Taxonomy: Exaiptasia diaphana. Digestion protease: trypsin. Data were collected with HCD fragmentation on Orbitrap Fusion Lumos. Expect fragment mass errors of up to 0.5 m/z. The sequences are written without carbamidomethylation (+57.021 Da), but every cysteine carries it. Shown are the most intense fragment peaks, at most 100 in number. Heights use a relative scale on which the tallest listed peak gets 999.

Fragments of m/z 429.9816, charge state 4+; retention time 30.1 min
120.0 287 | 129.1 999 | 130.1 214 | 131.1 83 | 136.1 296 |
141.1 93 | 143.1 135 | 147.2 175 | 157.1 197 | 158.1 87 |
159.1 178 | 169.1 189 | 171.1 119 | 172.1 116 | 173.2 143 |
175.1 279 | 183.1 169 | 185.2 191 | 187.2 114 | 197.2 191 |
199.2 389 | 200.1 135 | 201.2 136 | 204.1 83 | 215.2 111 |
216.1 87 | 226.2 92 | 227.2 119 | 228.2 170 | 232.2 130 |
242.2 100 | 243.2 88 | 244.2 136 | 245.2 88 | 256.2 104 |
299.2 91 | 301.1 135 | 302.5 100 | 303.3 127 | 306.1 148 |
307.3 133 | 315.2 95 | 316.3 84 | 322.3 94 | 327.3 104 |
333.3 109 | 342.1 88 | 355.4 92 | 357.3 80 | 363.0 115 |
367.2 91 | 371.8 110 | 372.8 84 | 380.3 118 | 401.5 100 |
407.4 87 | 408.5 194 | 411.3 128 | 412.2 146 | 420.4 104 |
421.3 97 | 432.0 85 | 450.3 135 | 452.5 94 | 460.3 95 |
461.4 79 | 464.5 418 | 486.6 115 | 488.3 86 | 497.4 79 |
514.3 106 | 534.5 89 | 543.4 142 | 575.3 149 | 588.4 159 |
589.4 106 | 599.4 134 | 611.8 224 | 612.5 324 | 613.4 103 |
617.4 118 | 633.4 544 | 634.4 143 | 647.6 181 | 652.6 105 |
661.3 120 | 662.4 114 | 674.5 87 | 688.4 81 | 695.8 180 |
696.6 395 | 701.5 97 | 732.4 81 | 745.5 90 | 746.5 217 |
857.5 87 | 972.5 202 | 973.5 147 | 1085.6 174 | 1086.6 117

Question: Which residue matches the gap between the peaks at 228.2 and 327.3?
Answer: The spacing comes out at 99.1. That corresponds to valine (V), residue mass 99.1.

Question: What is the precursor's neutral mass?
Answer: First m/z − 1.00728, then × 4: 1715.897 Da.

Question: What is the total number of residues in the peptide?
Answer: The peptide has 14 residues.

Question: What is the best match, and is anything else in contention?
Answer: VKVPAHLDDEYFKR
Confidence: 99%
Competing matches: none close

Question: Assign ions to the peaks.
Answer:
y11(3+) 464.5
immonium Y 136.1
immonium F 120.0
y1 175.1
y9(2+) 611.8
y7 972.5
y10(2+) 647.6
y11(2+) 695.8
y8 1085.6
b2 228.2
y7 isotope 973.5
y8(2+) 543.4
y3 450.3
y2 303.3
y8 isotope 1086.6
b3 327.3
b7 or y12(2+) 745.5
y6 857.5
b9(2+) 488.3
y12(3+) 497.4